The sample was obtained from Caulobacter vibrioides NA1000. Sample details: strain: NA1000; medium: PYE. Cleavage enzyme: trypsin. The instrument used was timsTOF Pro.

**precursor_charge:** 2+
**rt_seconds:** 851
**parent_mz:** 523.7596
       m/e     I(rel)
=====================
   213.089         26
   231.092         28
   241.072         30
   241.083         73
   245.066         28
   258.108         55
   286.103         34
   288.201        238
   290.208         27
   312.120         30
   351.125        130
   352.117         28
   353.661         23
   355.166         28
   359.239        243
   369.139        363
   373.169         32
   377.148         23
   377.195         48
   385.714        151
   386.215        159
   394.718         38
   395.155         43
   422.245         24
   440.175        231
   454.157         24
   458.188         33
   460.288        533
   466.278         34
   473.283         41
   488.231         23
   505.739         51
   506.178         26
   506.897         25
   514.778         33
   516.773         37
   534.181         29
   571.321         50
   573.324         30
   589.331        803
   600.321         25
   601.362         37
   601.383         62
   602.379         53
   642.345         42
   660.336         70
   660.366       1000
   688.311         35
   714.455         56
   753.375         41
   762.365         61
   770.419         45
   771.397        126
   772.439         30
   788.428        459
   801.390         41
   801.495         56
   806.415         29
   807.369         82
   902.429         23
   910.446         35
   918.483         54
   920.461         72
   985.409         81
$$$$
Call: EEQAETALR [0.99]
PTMs: none | Elemental formula: C42H71N13O18 | Monoisotopic mass: 1045.5040 Da | Precursor mass error: +0.6 ppm | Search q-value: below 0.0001 | Protein: Integral membrane protein (CCNA_00516, A0A0H3C5M9) | Organism: Caulobacter vibrioides
Annotated peaks:
288.201  y2
359.239  y3
460.288  y4
589.331  y5
660.366  y6
788.428  y7
394.718  y7^2+
458.188  b4
571.321  y5-18
770.419  y7-18
771.397  y7-17
385.714  y7-18^2+
241.083  b2-18
369.139  b3-18
440.175  b4-18
258.108  EQ internal
373.169  AETA internal